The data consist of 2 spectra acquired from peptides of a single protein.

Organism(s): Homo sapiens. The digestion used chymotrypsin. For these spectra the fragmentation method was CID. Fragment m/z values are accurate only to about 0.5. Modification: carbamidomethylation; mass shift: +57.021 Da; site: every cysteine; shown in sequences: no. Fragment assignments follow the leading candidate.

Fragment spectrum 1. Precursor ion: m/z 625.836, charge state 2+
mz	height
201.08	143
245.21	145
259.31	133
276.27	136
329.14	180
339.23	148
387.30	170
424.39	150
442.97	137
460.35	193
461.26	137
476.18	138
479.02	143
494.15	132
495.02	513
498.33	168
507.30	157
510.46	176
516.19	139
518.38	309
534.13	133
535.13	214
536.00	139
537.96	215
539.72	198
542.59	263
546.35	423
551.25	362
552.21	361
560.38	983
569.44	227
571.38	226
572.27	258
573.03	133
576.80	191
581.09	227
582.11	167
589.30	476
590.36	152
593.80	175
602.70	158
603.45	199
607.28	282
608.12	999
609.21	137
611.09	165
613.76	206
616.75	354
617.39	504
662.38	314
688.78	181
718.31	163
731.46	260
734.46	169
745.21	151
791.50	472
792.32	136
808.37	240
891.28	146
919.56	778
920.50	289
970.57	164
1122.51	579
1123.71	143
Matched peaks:
* 245.21 = y2
* 259.31 = b2-NH3
* 276.27 = b2
* 387.30 = b3-NH3
* 424.39 = y7^2
* 460.35 = y4
* 516.19 = b4-NH3
* 560.38 = b9^2
* 571.38 = y5-H2O
* 589.30 = y5
* 590.36 = y5 M+1
* 616.75 = prec-H2O^2
* 662.38 = b5
* 718.31 = y6
* 791.50 = b6
* 792.32 = b6 M+1
* 919.56 = b7
* 920.50 = b7 M+1
* 1122.51 = y9
* 1123.71 = y9 M+1
Matches:
1. KFQEEEKSLL (high, 99%)

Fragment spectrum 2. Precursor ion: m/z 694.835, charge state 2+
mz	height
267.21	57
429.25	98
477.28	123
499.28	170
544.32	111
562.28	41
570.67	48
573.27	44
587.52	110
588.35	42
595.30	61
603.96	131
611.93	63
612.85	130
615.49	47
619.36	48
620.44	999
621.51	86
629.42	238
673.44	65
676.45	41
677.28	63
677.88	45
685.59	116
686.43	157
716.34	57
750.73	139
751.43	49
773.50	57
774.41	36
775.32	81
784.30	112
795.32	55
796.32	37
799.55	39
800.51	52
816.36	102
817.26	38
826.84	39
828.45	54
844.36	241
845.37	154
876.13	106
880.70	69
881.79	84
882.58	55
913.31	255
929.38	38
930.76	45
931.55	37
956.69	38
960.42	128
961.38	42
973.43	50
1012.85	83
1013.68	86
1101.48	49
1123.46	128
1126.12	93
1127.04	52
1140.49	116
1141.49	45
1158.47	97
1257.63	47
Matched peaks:
* 429.25 = y4
* 544.32 = y5
* 673.44 = y6
* 716.34 = b6
* 784.30 = y7-H2O
* 828.45 = b7-NH3
* 960.42 = b8
* 961.38 = b8 M+1
* 1140.49 = b10-H2O
* 1158.47 = b10
Matches:
1. LMDLNEEDPTVL (high, 99%)

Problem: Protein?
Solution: Serum paraoxonase/arylesterase 1 (PON1, P27169).

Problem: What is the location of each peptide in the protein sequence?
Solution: LMDLNEEDPTVL (87-98), KFQEEEKSLL (145-154).

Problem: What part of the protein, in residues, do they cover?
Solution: Coverage 6% (22/355 residues).